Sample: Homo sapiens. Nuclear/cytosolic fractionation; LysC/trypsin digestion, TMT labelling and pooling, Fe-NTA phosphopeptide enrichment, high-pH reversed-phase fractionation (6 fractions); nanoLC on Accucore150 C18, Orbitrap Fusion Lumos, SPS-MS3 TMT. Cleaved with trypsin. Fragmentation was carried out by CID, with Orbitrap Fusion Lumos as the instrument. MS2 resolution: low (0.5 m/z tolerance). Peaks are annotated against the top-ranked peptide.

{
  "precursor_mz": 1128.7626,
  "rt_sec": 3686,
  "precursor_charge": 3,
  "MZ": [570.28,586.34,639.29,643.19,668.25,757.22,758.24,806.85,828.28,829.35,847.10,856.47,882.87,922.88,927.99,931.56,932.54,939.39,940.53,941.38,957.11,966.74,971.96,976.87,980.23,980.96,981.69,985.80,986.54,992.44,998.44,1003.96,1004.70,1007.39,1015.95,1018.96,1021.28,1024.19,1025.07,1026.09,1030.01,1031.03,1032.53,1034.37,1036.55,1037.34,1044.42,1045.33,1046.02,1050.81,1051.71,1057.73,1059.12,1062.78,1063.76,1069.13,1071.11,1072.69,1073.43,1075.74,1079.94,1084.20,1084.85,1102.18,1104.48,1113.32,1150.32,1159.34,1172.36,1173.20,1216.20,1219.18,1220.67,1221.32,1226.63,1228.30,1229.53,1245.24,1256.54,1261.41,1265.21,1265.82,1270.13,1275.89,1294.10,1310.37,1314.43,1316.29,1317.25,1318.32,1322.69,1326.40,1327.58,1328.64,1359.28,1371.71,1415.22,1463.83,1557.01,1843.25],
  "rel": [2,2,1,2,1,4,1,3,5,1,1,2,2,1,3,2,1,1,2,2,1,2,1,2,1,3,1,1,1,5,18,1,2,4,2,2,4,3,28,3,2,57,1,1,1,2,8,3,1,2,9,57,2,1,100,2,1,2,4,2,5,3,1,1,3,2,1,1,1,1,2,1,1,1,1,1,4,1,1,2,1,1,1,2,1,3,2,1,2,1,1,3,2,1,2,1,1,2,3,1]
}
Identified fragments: 643.19 = y6, 757.22 = y8, 828.28 = y9, 1044.42 = y11, 1326.40 = y13, 1021.28 = b7, 1317.25 = b9, 1314.43 = b20++, 806.85 = y16-H3PO4++, 927.99 = y18-H3PO4++, 1310.37 = y24-H3PO4++, 570.28 = b4-H3PO4, 931.56 = b14-H3PO4++, 980.96 = b15-H3PO4++, 1104.48 = b16-H2O++, 1557.01 = b27-H3PO4++, 758.24 = y8 isotope, 829.35 = y9 isotope, 1045.33 = y11 isotope, 1318.32 = b9 isotope
ID: (+229.16)-LGS(+79.97)TS(+79.97)GEES(+79.97)DLEREVS(+79.97)DSEAGGGPQGER, probability 0.55; alternatively (+229.16)-LGST(+79.97)S(+79.97)GEES(+79.97)DLEREVS(+79.97)DSEAGGGPQGER, probability 0.25; alternatively (+229.16)-LGS(+79.97)TS(+79.97)GEES(+79.97)DLEREVSDS(+79.97)EAGGGPQGER, probability 0.05
Source protein: HIRA-interacting protein 3 (HIRIP3, Q9BW71)
Organism: Homo sapiens